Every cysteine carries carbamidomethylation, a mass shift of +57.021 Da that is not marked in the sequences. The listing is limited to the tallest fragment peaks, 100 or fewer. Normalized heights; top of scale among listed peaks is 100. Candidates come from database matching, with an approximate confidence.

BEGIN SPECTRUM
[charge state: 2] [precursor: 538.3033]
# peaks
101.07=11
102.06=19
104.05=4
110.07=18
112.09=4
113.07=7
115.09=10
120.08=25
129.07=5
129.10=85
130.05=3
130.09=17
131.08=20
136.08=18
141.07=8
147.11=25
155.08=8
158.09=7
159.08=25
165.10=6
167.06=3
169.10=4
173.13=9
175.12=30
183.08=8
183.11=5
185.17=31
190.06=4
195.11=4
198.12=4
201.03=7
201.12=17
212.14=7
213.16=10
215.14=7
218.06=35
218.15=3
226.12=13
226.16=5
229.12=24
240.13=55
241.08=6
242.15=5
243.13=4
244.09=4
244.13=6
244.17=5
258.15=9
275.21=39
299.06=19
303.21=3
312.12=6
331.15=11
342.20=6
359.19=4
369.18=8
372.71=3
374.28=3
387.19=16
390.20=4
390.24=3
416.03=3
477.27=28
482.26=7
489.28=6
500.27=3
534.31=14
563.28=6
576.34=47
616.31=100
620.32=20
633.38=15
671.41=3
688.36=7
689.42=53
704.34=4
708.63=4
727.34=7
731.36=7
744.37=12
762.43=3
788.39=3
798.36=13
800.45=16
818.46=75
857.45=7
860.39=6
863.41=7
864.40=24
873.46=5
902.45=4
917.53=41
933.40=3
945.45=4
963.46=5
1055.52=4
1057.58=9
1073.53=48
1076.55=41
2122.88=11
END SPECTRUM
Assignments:
y1-18 129.10
y7 818.46
b3-18 240.13
y6 689.42
y5 576.34
y8 917.53
y2 275.21
y4 477.27
y1 147.11
b2 159.08
a2 131.08
Imm-E 102.06
y1-17 130.09
b4 387.19
y7-18 800.45
b3 258.15
b4-18 369.18
b2-18 141.07
b5-18 482.26
internal-VEI 342.20
a4 359.19
b5 500.27
y3 390.24
y6-18 671.41
Peptide call: GTVEIVSDKK
Confidence: 99%
Close rivals: none in contention
Formula: C46H82N12O17
Share of listed intensity explained: 42%
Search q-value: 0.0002
Protein match: 60S acidic ribosomal protein P0 (Tb11.46.0001, Q386V3)
Organism: Trypanosoma brucei
Precursor neutral mass: 1074.592 Da
Order not fixed by the main ion series: G1-T2

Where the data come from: The sample material stems from Trypanosoma brucei. Conditions of this sample: material: cells; time: bloodstream form. Proteins were cut into peptides with trypsin. Instrument used: Q Exactive. These are deconvoluted peaks, so an ion of higher charge, the precursor included, can appear at its 1+ m/z.